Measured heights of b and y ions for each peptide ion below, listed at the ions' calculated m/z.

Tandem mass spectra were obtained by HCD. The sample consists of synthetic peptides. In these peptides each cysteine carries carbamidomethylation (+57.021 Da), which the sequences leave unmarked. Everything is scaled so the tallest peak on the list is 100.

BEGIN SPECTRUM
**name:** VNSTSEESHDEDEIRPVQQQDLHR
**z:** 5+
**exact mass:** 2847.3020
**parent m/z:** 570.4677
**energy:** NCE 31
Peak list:
mass_to_charge=156.593, rel_int=3.1, assignment=y2++ / mass_to_charge=175.119, rel_int=23.8, assignment=y1+ / mass_to_charge=213.135, rel_int=8.2, assignment=y3++ / mass_to_charge=214.119, rel_int=44.4, assignment=b2+ / mass_to_charge=270.648, rel_int=2.2, assignment=y4++ / mass_to_charge=301.151, rel_int=8.7, assignment=b3+ / mass_to_charge=312.178, rel_int=15.3, assignment=y2+ / mass_to_charge=334.677, rel_int=2.5, assignment=y5++
mass_to_charge=398.707, rel_int=3.1, assignment=y6++ / mass_to_charge=425.262, rel_int=33.3, assignment=y3+ / mass_to_charge=462.736, rel_int=2.5, assignment=y7++ / mass_to_charge=463.928, rel_int=9.4, assignment=y11+++ / mass_to_charge=540.289, rel_int=44.8, assignment=y4+ / mass_to_charge=638.847, rel_int=4.8, assignment=y10++ / mass_to_charge=668.347, rel_int=25.6, assignment=y5+ / mass_to_charge=672.328, rel_int=25.7, assignment=y16+++
mass_to_charge=695.389, rel_int=15.7, assignment=y11++ / mass_to_charge=701.339, rel_int=24.8, assignment=y17+++ / mass_to_charge=744.353, rel_int=16.1, assignment=y18+++ / mass_to_charge=759.910, rel_int=10.7, assignment=y12++ / mass_to_charge=787.367, rel_int=15.6, assignment=y19+++ / mass_to_charge=796.406, rel_int=14.8, assignment=y6+ / mass_to_charge=816.378, rel_int=100.0, assignment=y20+++ / mass_to_charge=850.060, rel_int=26.1, assignment=y21+++
mass_to_charge=881.945, rel_int=7.2, assignment=y14++ / mass_to_charge=939.459, rel_int=17.7, assignment=y15++ / mass_to_charge=1007.988, rel_int=6.7, assignment=y16++ / mass_to_charge=1051.504, rel_int=5.9, assignment=y17++
END SPECTRUM

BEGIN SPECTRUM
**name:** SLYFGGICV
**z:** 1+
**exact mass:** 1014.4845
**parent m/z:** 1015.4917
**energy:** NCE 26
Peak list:
mass_to_charge=201.123, rel_int=7.2, assignment=b2+ / mass_to_charge=278.117, rel_int=100.0, assignment=y2+ / mass_to_charge=364.187, rel_int=47.6, assignment=b3+ / mass_to_charge=391.201, rel_int=21.6, assignment=y3+ / mass_to_charge=448.222, rel_int=8.0, assignment=y4+ / mass_to_charge=505.244, rel_int=44.8, assignment=y5+ / mass_to_charge=511.255, rel_int=13.7, assignment=b4+ / mass_to_charge=568.277, rel_int=10.8, assignment=b5+
mass_to_charge=625.298, rel_int=69.3, assignment=b6+ / mass_to_charge=652.312, rel_int=64.6, assignment=y6+ / mass_to_charge=738.382, rel_int=63.9, assignment=b7+ / mass_to_charge=815.376, rel_int=38.6, assignment=y7+ / mass_to_charge=898.413, rel_int=19.6, assignment=b8+
END SPECTRUM

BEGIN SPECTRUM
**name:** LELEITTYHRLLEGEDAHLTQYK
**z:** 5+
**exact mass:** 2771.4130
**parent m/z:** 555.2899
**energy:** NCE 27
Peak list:
mass_to_charge=147.113, rel_int=5.3, assignment=y1+ / mass_to_charge=243.134, rel_int=100.0, assignment=b2+ / mass_to_charge=310.176, rel_int=4.4, assignment=y2+ / mass_to_charge=356.218, rel_int=8.0, assignment=b3+ / mass_to_charge=395.216, rel_int=9.1, assignment=y6++ / mass_to_charge=430.735, rel_int=39.8, assignment=y7++ / mass_to_charge=438.235, rel_int=1.4, assignment=y3+ / mass_to_charge=457.254, rel_int=2.7, assignment=b11+++
mass_to_charge=485.261, rel_int=6.4, assignment=b4+ / mass_to_charge=488.248, rel_int=2.4, assignment=y8++ / mass_to_charge=539.282, rel_int=8.8, assignment=y4+ / mass_to_charge=558.293, rel_int=4.8, assignment=y14+++ / mass_to_charge=581.280, rel_int=5.6, assignment=y10++ / mass_to_charge=603.980, rel_int=20.1, assignment=y15+++ / mass_to_charge=628.835, rel_int=5.1, assignment=b10++ / mass_to_charge=645.802, rel_int=2.9, assignment=y11++
mass_to_charge=652.366, rel_int=15.3, assignment=y5+ / mass_to_charge=658.334, rel_int=29.9, assignment=y16+++ / mass_to_charge=685.377, rel_int=2.0, assignment=b11++ / mass_to_charge=692.017, rel_int=42.9, assignment=y17+++ / mass_to_charge=702.344, rel_int=4.4, assignment=y12++ / mass_to_charge=725.699, rel_int=76.2, assignment=y18+++ / mass_to_charge=763.394, rel_int=63.5, assignment=y19+++ / mass_to_charge=789.425, rel_int=3.0, assignment=y6+
mass_to_charge=806.408, rel_int=33.1, assignment=y20+++ / mass_to_charge=836.936, rel_int=6.5, assignment=y14++ / mass_to_charge=905.466, rel_int=2.9, assignment=y15++ / mass_to_charge=986.997, rel_int=2.4, assignment=y16++ / mass_to_charge=1037.521, rel_int=2.7, assignment=y17++ / mass_to_charge=1088.045, rel_int=2.7, assignment=y18++ / mass_to_charge=1161.553, rel_int=2.0, assignment=y10+
END SPECTRUM

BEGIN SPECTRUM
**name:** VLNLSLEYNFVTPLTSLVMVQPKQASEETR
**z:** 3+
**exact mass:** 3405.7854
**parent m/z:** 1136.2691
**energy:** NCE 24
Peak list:
mass_to_charge=175.119, rel_int=2.8, assignment=y1+ / mass_to_charge=213.160, rel_int=6.2, assignment=b2+ / mass_to_charge=276.167, rel_int=4.5, assignment=y2+ / mass_to_charge=327.203, rel_int=42.3, assignment=b3+ / mass_to_charge=405.209, rel_int=2.0, assignment=y3+ / mass_to_charge=440.287, rel_int=23.7, assignment=b4+ / mass_to_charge=527.319, rel_int=22.6, assignment=b5+ / mass_to_charge=587.297, rel_int=5.5, assignment=y10++
mass_to_charge=621.284, rel_int=2.0, assignment=y5+ / mass_to_charge=636.831, rel_int=2.0, assignment=y11++ / mass_to_charge=640.403, rel_int=14.9, assignment=b6+ / mass_to_charge=702.351, rel_int=5.6, assignment=y12++ / mass_to_charge=751.885, rel_int=1.9, assignment=y13++ / mass_to_charge=769.445, rel_int=32.0, assignment=b7+ / mass_to_charge=808.427, rel_int=2.1, assignment=y14++ / mass_to_charge=851.943, rel_int=4.5, assignment=y15++
mass_to_charge=902.467, rel_int=3.1, assignment=y16++ / mass_to_charge=932.509, rel_int=18.8, assignment=b8+ / mass_to_charge=1007.536, rel_int=61.1, assignment=y18++ / mass_to_charge=1045.527, rel_int=13.5, assignment=y9+ / mass_to_charge=1046.552, rel_int=15.8, assignment=b9+ / mass_to_charge=1058.059, rel_int=100.0, assignment=y19++ / mass_to_charge=1107.594, rel_int=94.4, assignment=y20++ / mass_to_charge=1173.586, rel_int=9.6, assignment=y10+
mass_to_charge=1181.128, rel_int=62.6, assignment=y21++ / mass_to_charge=1193.620, rel_int=19.6, assignment=b10+ / mass_to_charge=1238.149, rel_int=77.1, assignment=y22++ / mass_to_charge=1272.654, rel_int=3.3, assignment=y11+ / mass_to_charge=1292.688, rel_int=11.2, assignment=b11+ / mass_to_charge=1319.681, rel_int=86.4, assignment=y23++ / mass_to_charge=1384.202, rel_int=62.6, assignment=y24++ / mass_to_charge=1393.736, rel_int=8.9, assignment=b12+
mass_to_charge=1393.762, rel_int=8.9, assignment=b25++ / mass_to_charge=1403.695, rel_int=5.2, assignment=y12+ / mass_to_charge=1440.744, rel_int=35.1, assignment=y25++ / mass_to_charge=1484.260, rel_int=38.8, assignment=y26++ / mass_to_charge=1502.763, rel_int=3.0, assignment=y13+ / mass_to_charge=1540.802, rel_int=4.5, assignment=y27++
END SPECTRUM

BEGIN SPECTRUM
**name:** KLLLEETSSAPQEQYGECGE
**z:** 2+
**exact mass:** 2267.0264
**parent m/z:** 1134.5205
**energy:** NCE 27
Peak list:
mass_to_charge=148.060, rel_int=1.4, assignment=y1+ / mass_to_charge=205.082, rel_int=3.3, assignment=y2+ / mass_to_charge=242.186, rel_int=2.5, assignment=b2+ / mass_to_charge=355.270, rel_int=7.9, assignment=b3+ / mass_to_charge=365.113, rel_int=81.1, assignment=y3+ / mass_to_charge=468.354, rel_int=12.0, assignment=b4+ / mass_to_charge=494.155, rel_int=7.2, assignment=y4+ / mass_to_charge=551.177, rel_int=27.7, assignment=y5+
mass_to_charge=597.397, rel_int=10.6, assignment=b5+ / mass_to_charge=649.354, rel_int=0.7, assignment=b12++ / mass_to_charge=713.875, rel_int=2.7, assignment=b13++ / mass_to_charge=714.240, rel_int=50.8, assignment=y6+ / mass_to_charge=726.440, rel_int=13.3, assignment=b6+ / mass_to_charge=777.904, rel_int=5.4, assignment=b14++ / mass_to_charge=827.487, rel_int=16.1, assignment=b7+ / mass_to_charge=842.299, rel_int=17.9, assignment=y7+
mass_to_charge=859.436, rel_int=7.4, assignment=b15++ / mass_to_charge=887.947, rel_int=2.6, assignment=b16++ / mass_to_charge=914.519, rel_int=13.6, assignment=b8+ / mass_to_charge=952.468, rel_int=4.7, assignment=b17++ / mass_to_charge=971.341, rel_int=7.9, assignment=y8+ / mass_to_charge=1001.551, rel_int=19.6, assignment=b9+ / mass_to_charge=1032.483, rel_int=2.2, assignment=b18++ / mass_to_charge=1060.994, rel_int=1.4, assignment=b19++
mass_to_charge=1072.589, rel_int=100.0, assignment=b10+ / mass_to_charge=1099.400, rel_int=1.3, assignment=y9+ / mass_to_charge=1169.641, rel_int=2.3, assignment=b11+ / mass_to_charge=1196.452, rel_int=75.1, assignment=y10+ / mass_to_charge=1267.490, rel_int=8.5, assignment=y11+ / mass_to_charge=1297.700, rel_int=8.5, assignment=b12+ / mass_to_charge=1354.522, rel_int=1.3, assignment=y12+ / mass_to_charge=1426.742, rel_int=6.9, assignment=b13+
mass_to_charge=1441.554, rel_int=1.0, assignment=y13+ / mass_to_charge=1554.801, rel_int=2.4, assignment=b14+
END SPECTRUM

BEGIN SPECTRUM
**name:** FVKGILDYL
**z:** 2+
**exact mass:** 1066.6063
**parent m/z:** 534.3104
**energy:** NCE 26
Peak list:
mass_to_charge=132.102, rel_int=39.6, assignment=y1+ / mass_to_charge=247.144, rel_int=10.9, assignment=b2+ / mass_to_charge=295.165, rel_int=39.0, assignment=y2+ / mass_to_charge=375.239, rel_int=1.4, assignment=b3+ / mass_to_charge=387.231, rel_int=12.2, assignment=b7++ / mass_to_charge=410.192, rel_int=2.5, assignment=y3+ / mass_to_charge=432.261, rel_int=2.7, assignment=b4+ / mass_to_charge=468.763, rel_int=5.4, assignment=b8++
mass_to_charge=523.276, rel_int=2.6, assignment=y4+ / mass_to_charge=545.345, rel_int=15.2, assignment=b5+ / mass_to_charge=658.429, rel_int=15.1, assignment=b6+ / mass_to_charge=773.456, rel_int=100.0, assignment=b7+ / mass_to_charge=821.477, rel_int=27.9, assignment=y7+ / mass_to_charge=920.545, rel_int=3.8, assignment=y8+ / mass_to_charge=936.519, rel_int=46.7, assignment=b8+
END SPECTRUM

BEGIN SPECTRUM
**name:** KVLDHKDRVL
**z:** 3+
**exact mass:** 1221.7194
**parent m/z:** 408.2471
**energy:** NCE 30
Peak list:
mass_to_charge=132.102, rel_int=18.8, assignment=y1+ / mass_to_charge=315.700, rel_int=9.4, assignment=y5++ / mass_to_charge=384.230, rel_int=100.0, assignment=y6++ / mass_to_charge=387.271, rel_int=7.8, assignment=y3+ / mass_to_charge=441.743, rel_int=14.3, assignment=y7++ / mass_to_charge=456.282, rel_int=15.6, assignment=b4+ / mass_to_charge=498.285, rel_int=33.7, assignment=y8++ / mass_to_charge=502.298, rel_int=31.2, assignment=y4+
mass_to_charge=547.819, rel_int=90.3, assignment=y9++ / mass_to_charge=593.341, rel_int=7.3, assignment=b5+ / mass_to_charge=630.393, rel_int=20.0, assignment=y5+
END SPECTRUM

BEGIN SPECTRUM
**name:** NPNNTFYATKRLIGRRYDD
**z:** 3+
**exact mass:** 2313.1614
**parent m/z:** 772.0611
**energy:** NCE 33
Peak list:
mass_to_charge=134.045, rel_int=28.7, assignment=y1+ / mass_to_charge=212.103, rel_int=100.0, assignment=b2+ / mass_to_charge=326.146, rel_int=39.6, assignment=b3+ / mass_to_charge=568.236, rel_int=19.3, assignment=y4+ / mass_to_charge=732.408, rel_int=30.6, assignment=y12++ / mass_to_charge=813.939, rel_int=18.6, assignment=y13++ / mass_to_charge=887.473, rel_int=49.9, assignment=y14++ / mass_to_charge=937.997, rel_int=84.0, assignment=y15++
mass_to_charge=995.019, rel_int=97.2, assignment=y16++ / mass_to_charge=1052.040, rel_int=43.1, assignment=y17++
END SPECTRUM

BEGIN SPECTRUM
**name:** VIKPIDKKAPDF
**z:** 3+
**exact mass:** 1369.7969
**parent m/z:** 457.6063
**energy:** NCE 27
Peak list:
mass_to_charge=166.086, rel_int=23.0, assignment=y1+ / mass_to_charge=213.160, rel_int=11.8, assignment=b2+ / mass_to_charge=276.199, rel_int=0.1, assignment=b5++ / mass_to_charge=281.113, rel_int=3.3, assignment=y2+ / mass_to_charge=333.713, rel_int=0.5, assignment=b6++ / mass_to_charge=341.255, rel_int=1.1, assignment=b3+ / mass_to_charge=353.200, rel_int=8.7, assignment=y6++ / mass_to_charge=378.166, rel_int=9.4, assignment=y3+
mass_to_charge=397.760, rel_int=0.2, assignment=b7++ / mass_to_charge=410.714, rel_int=1.9, assignment=y7++ / mass_to_charge=438.307, rel_int=0.3, assignment=b4+ / mass_to_charge=449.203, rel_int=3.4, assignment=y4+ / mass_to_charge=461.808, rel_int=1.4, assignment=b8++ / mass_to_charge=467.256, rel_int=1.1, assignment=y8++ / mass_to_charge=515.782, rel_int=52.6, assignment=y9++ / mass_to_charge=545.853, rel_int=1.6, assignment=b10++
mass_to_charge=551.392, rel_int=0.4, assignment=b5+ / mass_to_charge=577.298, rel_int=4.2, assignment=y5+ / mass_to_charge=579.830, rel_int=100.0, assignment=y10++ / mass_to_charge=603.366, rel_int=13.2, assignment=b11++ / mass_to_charge=636.372, rel_int=35.2, assignment=y11++ / mass_to_charge=666.419, rel_int=3.1, assignment=b6+ / mass_to_charge=705.393, rel_int=3.3, assignment=y6+ / mass_to_charge=794.513, rel_int=0.2, assignment=b7+
mass_to_charge=820.420, rel_int=3.3, assignment=y7+ / mass_to_charge=922.608, rel_int=0.4, assignment=b8+ / mass_to_charge=933.504, rel_int=1.5, assignment=y8+ / mass_to_charge=1030.557, rel_int=12.5, assignment=y9+
END SPECTRUM